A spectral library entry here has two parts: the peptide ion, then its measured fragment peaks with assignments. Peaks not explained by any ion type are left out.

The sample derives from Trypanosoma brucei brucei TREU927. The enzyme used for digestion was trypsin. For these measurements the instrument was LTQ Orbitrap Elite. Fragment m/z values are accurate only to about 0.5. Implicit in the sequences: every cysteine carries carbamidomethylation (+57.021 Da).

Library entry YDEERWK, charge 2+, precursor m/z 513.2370
251.0 ... 6.9 [a2]
279.1 ... 11.4 [b2]
333.2 ... 2.8 [y2]
365.3 ... 35.8 [y5-H2O++]
374.3 ... 40.0 [y5++]
407.9 ... 8.1 [b3]
489.4 ... 8.0 [y3]
503.9 ... 100.0 [precursor-H2O++]
537.2 ... 2.1 [b4]
618.3 ... 11.8 [y4]
619.4 ... 3.2 [y4 13C]
693.3 ... 4.4 [b5]
694.4 ... 2.4 [b5 13C]
729.4 ... 2.5 [y5-H2O]
747.4 ... 15.3 [y5]
748.4 ... 6.0 [y5 13C]
844.4 ... 1.8 [y6-H2O]
879.4 ... 6.8 [b6]
880.4 ... 3.6 [b6 13C]
Probability correct: 99%

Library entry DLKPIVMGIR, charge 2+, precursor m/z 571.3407
339.2 ... 5.5 [b3-H2O]
357.2 ... 2.3 [b3]
457.4 ... 46.5 [y8++]
476.5 ... 3.7 [y4]
514.0 ... 38.3 [y9++]
562.6 ... 18.8 [precursor-H2O++]
666.4 ... 2.2 [b6]
785.5 ... 100.0 [y7]
786.5 ... 35.0 [y7 13C]
913.5 ... 5.3 [y8]
914.6 ... 2.6 [y8 13C]
Probability correct: 99%

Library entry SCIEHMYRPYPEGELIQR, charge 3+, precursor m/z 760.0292
248.1 ... 5.2 [b2]
471.3 ... 5.0 [y8++]
529.4 ... 5.5 [y4]
539.5 ... 10.3 [b8++]
597.1 ... 15.1 [y14+++]
627.4 ... 9.3 [b5]
669.5 ... 16.0 [b10++]
678.0 ... 17.3 [y16+++]
679.5 ... 19.1 [y11++]
715.5 ... 12.4 [y6]
731.5 ... 9.5 [y17+++]
782.5 ... 5.4 [b12++]
826.6 ... 53.1 [y13++]
844.4 ... 7.2 [y7]
875.8 ... 9.9 [b14++]
895.2 ... 100.0 [y14++]
924.5 ... 5.7 [y8-NH3]
932.3 ... 6.4 [b15++]
941.6 ... 19.1 [y8]
942.6 ... 6.7 [y8 13C]
959.7 ... 72.6 [y15++]
1016.3 ... 60.9 [y16++]
1201.6 ... 10.8 [y10]
1202.8 ... 7.7 [y10 13C]
Probability correct: 99%

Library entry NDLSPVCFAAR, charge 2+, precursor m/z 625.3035
230.1 ... 9.7 [b2]
317.1 ... 4.5 [y3]
325.1 ... 4.3 [b3-H2O]
326.2 ... 6.6 [b3-NH3]
343.2 ... 32.5 [b3]
402.2 ... 3.5 [a4]
410.8 ... 8.1 [y7++]
412.2 ... 10.3 [b4-H2O]
430.2 ... 33.7 [b4]
464.3 ... 4.5 [y4]
616.5 ... 28.9 [precursor-H2O++]
820.5 ... 100.0 [y7]
821.5 ... 26.6 [y7 13C]
907.5 ... 48.5 [y8]
908.5 ... 15.9 [y8 13C]
1020.6 ... 8.8 [y9]
1021.6 ... 6.2 [y9 13C]
Probability correct: 99%

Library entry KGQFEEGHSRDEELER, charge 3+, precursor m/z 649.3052
297.2 ... 2.4 [b3-NH3]
417.2 ... 5.4 [y3]
546.0 ... 9.3 [y4]
606.7 ... 9.9 [y15+++]
614.5 ... 26.0 [y10++]
675.4 ... 6.0 [y5]
679.0 ... 14.9 [y11++]
719.3 ... 2.9 [b6]
743.3 ... 10.0 [y12++]
765.5 ... 5.5 [b13++]
817.1 ... 33.3 [y13++]
872.3 ... 10.2 [y14-H2O++ or y14-NH3++]
881.2 ... 8.9 [y14++]
886.6 ... 16.2 [b15++]
909.7 ... 100.0 [y15++]
Probability correct: 99%